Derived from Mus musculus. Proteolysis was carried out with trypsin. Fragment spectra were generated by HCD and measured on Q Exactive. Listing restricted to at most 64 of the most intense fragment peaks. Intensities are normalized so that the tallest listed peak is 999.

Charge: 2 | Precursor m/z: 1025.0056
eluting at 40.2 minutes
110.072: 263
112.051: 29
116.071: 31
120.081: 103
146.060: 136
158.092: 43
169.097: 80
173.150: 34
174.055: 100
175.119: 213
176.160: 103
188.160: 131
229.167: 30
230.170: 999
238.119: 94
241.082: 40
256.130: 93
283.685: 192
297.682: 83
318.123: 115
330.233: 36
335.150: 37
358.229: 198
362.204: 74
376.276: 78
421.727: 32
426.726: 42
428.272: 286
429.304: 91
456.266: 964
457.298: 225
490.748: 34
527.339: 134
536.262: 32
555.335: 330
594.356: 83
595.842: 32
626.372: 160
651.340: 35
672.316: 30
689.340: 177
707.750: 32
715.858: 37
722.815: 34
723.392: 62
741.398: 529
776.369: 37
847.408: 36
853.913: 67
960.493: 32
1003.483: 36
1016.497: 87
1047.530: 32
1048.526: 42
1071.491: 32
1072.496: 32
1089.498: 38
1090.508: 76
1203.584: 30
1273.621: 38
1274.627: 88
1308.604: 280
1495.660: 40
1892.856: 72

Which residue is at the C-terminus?
Residue: arginine (R).

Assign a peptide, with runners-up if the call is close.
(+229.16)-PEVADTC(+57.02)SLASPASVC(+57.02)R
Reliability: near certain

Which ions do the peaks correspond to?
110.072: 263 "unknown"
112.051: 29 "unknown"
116.071: 31 "unknown"
120.081: 103 "unknown"
146.060: 136 "unknown"
158.092: 43 "y1-NH3"
169.097: 80 "int. PA"
173.150: 34 "unknown"
174.055: 100 "unknown"
175.119: 213 "y1"
176.160: 103 "unknown"
188.160: 131 "unknown"
229.167: 30 "unknown"
230.170: 999 "cleaved tag"
238.119: 94 "int. ASP-H2O"
241.082: 40 "unknown"
256.130: 93 "int. ASP"
283.685: 192 "unknown"
297.682: 83 "unknown"
318.123: 115 "y2-NH3"
330.233: 36 "unknown"
335.150: 37 "y2"
358.229: 198 "unknown"
362.204: 74 "unknown"
376.276: 78 "unknown"
421.727: 32 "unknown"
426.726: 42 "unknown"
428.272: 286 "a2"
429.304: 91 "unknown"
456.266: 964 "b2"
457.298: 225 "unknown"
490.748: 34 "unknown"
527.339: 134 "a3"
536.262: 32 "unknown"
555.335: 330 "b3"
594.356: 83 "unknown"
595.842: 32 "unknown"
626.372: 160 "b4"
651.340: 35 "unknown"
672.316: 30 "y6-NH3"
689.340: 177 "y6"
707.750: 32 "unknown"
715.858: 37 "unknown"
722.815: 34 "unknown"
723.392: 62 "b5-H2O"
741.398: 529 "b5"
776.369: 37 "y7"
847.408: 36 "y8"
853.913: 67 "unknown"
960.493: 32 "y9"
1003.483: 36 "unknown"
1016.497: 87 "precursor-NH3^2"
1047.530: 32 "y10"
1048.526: 42 "unknown"
1071.491: 32 "b8-H2O"
1072.496: 32 "b8-H2O+i"
1089.498: 38 "unknown"
1090.508: 76 "unknown"
1203.584: 30 "unknown"
1273.621: 38 "b10"
1274.627: 88 "unknown"
1308.604: 280 "y12"
1495.660: 40 "unknown"
1892.856: 72 "unknown"

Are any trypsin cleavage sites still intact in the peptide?
No, none.

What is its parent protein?
Leukotriene A-4 hydrolase (Lta4h, P24527), residues 2 to 18.